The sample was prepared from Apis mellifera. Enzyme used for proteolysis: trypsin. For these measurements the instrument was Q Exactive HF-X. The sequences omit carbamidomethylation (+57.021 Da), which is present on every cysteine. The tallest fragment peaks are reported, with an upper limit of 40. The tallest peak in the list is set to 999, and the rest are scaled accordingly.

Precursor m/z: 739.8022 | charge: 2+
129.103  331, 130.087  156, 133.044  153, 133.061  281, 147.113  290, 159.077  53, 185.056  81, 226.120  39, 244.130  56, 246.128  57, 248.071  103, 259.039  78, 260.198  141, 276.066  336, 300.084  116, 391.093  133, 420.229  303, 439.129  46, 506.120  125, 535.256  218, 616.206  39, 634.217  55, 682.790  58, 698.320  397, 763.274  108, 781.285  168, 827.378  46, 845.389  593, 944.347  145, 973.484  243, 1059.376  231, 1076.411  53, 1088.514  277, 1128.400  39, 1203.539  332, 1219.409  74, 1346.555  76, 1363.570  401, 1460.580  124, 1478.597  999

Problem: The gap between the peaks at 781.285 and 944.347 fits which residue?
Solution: The residue mass of tyrosine (Y) is 163.063, which matches the gap of 163.062.

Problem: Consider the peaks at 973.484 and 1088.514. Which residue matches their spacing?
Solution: Subtraction gives 115.030, which matches the residue mass of aspartate (D) (115.027).

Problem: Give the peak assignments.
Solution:
- precursor, 1478.597
- y6, 845.389
- y10, 1363.570
- y5, 698.320
- b2, 276.066
- y9, 1203.539
- y1-H2O, 129.103
- y3, 420.229
- y1, 147.113
- y8, 1088.514
- y7, 973.484
- b8, 1059.376
- y4, 535.256
- b6, 781.285
- y1-NH3, 130.087
- imm. C(cam), 133.044
- b7, 944.347
- y2, 260.198
- b3, 391.093
- b4, 506.120
- b6-H2O, 763.274
- a2, 248.071
- y10-NH3, 1346.555
- b9, 1219.409
- internal DK, 244.130
- b5, 634.217
- internal YDC, 439.129
- y6-H2O, 827.378
- b5-H2O, 616.206

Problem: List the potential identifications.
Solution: DCDDKFYDCLK - 0.99

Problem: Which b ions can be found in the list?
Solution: b2, b3, b4, b5, b6, b7, b8 and b9.

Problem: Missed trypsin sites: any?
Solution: 1; cleavage was missed after K5.